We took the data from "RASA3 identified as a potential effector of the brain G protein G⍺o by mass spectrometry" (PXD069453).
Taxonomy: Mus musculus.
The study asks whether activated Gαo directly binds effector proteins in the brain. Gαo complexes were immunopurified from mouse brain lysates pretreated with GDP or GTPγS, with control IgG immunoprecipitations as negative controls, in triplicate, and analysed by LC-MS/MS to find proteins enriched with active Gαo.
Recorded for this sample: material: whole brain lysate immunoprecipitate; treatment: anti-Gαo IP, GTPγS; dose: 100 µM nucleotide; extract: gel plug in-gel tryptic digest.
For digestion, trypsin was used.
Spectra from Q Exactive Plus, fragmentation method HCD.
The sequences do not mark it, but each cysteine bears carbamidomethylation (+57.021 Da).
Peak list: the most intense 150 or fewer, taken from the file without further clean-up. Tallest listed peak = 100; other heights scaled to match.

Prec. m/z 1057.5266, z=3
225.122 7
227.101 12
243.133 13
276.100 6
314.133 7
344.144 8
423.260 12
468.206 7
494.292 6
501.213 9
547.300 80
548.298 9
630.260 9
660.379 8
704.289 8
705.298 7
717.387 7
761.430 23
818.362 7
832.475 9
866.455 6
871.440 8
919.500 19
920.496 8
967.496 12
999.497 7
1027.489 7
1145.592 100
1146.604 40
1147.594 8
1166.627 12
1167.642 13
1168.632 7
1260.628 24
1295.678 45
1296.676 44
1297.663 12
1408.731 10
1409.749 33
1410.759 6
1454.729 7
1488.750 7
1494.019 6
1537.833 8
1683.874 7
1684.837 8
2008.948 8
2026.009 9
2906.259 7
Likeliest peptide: [Acetyl]-LSEEELKQLENVLDDLDPESATLPAGFR
Chance of being right: 85%
Could also be: something else (confidence 15%)
Monoisotopic mass: 3169.5667 Da
Mass error: -2.7 ppm
Explained intensity: 58%
Backbone bonds with an ion: 14 of 27
Protein match: Tropomodulin-2 (Tmod2, Q9JKK7)
Species: Mus musculus
Order not shown by the fragments: L1-S2, L6-K7, L9-V12, L13-D14, D15-L16, P18-E19, P24-R28
What each peak is:
225.122 → b2-H2O
227.101 → int(PE)
243.133 → b2
314.133 → int(PES)
344.144 → int(LDD)
501.213 → b4
547.300 → y5
548.298 → y5 isotope
630.260 → b5
660.379 → y6
761.430 → y7
832.475 → y8
871.440 → b7
919.500 → y9
920.496 → y9 isotope
999.497 → b8
1145.592 → y11
1146.604 → y11 isotope
1260.628 → y12
1454.729 → b12
1488.750 → y14
2008.948 → b17-NH3
2026.009 → b17